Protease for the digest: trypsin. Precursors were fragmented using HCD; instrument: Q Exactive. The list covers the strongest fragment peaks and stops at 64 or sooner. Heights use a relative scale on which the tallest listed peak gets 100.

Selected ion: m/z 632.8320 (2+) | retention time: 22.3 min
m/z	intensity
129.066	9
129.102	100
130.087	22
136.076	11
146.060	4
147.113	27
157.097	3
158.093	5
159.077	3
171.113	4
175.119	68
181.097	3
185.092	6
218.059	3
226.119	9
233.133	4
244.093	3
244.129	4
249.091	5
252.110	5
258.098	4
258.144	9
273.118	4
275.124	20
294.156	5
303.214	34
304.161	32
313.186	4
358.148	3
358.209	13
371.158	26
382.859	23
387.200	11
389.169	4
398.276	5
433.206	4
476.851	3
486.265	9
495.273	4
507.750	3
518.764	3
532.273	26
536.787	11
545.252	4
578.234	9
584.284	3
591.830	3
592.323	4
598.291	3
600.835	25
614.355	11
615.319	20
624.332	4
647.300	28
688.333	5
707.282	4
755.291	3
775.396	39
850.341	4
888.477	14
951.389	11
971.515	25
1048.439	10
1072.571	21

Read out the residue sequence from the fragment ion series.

At charge 2+, a precursor m/z of 632.8320 gives a neutral mass of 1263.649 Da.

y ladder, starting at 19.018 for water plus a proton, read from the C-terminus:
y1 175.119: +156.101 = R
y2 304.161: +129.042 = E
y3 433.206: +129.045 = E
y4 532.273: +99.067 = V
y5 647.300: +115.027 = D
y6 775.396: +128.096 = K
y7 888.477: +113.081 = L/I
Taking the last y ion from MH+ leaves 376.18 = a gap (residues unknown)

Partial sequence: {376.18}LKDVEER. Read L as L or I.

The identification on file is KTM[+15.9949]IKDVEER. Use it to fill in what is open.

KTM[+15.9949] weighs 376.178, for the gap of 376.18.
Peptide mass: 1263.649 Da (calculated).

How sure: very strong
Peak labels:
175.119,y1+
304.161,y2+
433.206,y3+
532.273,y4+
647.300,y5+
775.396,y6+
888.477,y7+
158.093,y1-NH3+
971.515,y8-CH4SO+
1072.571,y9-CH4SO+
313.186,b3-CH4SO+
600.835,precursor-CH4SO++